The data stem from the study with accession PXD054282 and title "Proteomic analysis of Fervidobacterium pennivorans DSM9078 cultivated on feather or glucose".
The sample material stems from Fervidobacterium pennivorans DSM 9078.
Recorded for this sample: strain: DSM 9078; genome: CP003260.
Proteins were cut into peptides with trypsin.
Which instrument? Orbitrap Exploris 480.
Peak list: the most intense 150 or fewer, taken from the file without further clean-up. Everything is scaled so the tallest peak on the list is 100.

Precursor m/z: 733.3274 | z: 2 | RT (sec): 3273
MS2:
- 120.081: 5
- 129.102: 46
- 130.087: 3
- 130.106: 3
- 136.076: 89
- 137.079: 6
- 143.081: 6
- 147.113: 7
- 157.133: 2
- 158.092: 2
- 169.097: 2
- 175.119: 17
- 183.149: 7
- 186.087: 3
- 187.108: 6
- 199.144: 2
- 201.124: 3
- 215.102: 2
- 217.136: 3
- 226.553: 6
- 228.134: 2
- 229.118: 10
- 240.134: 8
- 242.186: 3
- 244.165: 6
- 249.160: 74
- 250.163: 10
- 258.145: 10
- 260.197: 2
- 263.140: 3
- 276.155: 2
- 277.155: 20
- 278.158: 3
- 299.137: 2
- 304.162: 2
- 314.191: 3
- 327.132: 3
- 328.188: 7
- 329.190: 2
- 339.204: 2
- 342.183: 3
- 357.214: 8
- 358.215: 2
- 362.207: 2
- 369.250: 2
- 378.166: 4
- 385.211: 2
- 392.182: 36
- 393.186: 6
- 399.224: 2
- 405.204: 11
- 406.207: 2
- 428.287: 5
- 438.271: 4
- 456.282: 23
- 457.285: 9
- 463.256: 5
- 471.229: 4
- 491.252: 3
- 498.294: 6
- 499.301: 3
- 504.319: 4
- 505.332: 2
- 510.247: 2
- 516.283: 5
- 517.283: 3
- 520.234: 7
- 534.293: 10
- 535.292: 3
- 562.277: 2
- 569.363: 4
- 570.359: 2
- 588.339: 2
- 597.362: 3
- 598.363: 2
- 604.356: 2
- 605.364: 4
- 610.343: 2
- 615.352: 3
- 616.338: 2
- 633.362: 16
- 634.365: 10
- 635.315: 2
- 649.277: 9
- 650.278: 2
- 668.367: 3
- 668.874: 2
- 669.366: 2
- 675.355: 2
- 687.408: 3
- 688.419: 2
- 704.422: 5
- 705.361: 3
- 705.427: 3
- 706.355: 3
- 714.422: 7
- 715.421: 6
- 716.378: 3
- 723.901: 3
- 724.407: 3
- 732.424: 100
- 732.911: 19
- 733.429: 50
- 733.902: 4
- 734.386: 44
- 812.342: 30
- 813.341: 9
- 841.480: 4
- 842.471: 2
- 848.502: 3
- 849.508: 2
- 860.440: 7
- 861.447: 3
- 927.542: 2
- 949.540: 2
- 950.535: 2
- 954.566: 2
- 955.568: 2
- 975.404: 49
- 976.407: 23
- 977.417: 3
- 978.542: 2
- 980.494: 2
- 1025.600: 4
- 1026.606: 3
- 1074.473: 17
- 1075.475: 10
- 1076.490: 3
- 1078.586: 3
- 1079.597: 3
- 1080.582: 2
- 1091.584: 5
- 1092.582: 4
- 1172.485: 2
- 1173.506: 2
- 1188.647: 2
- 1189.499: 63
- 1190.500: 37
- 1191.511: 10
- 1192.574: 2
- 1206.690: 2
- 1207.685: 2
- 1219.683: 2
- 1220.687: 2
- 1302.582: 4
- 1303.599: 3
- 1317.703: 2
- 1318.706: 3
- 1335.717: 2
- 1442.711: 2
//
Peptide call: YIDVYYEDTER
Confidence: near certain
PTMs: none; Chemical formula: C66H92N14O24; Precursor error: -0.4 ppm; Intensity explained: 47%; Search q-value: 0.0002; Residues whose order the peaks leave open: D8-T9
Labelled peaks:
ion	m/z
y1	175.119
y2	304.162
y4	520.234
y5	649.277
y6	812.342
y7	975.404
y8	1074.473
y9	1189.499
y10	1302.582
b2	277.155
b3	392.182
b4	491.252
y1-NH3	158.092
a2	249.160
a4	463.256
internal-DV-CO	187.108
internal-ID-CO	201.124
internal-DV	215.102
internal-ID	229.118
internal-VY	263.140
internal-YY-CO	299.137
internal-YY	327.132
internal-IDV	328.188
internal-DVY	378.166
Imm-Y	136.076
Imm-Y isotope	137.079
a2 isotope	250.163
b2 isotope	278.158
internal-IDV isotope	329.190
b3 isotope	393.186
y5 isotope	650.278
y6 isotope	813.341
y7 isotope	976.407
y7 2nd isotope	977.417
y8 isotope	1075.475
y9 isotope	1190.500
y9 2nd isotope	1191.511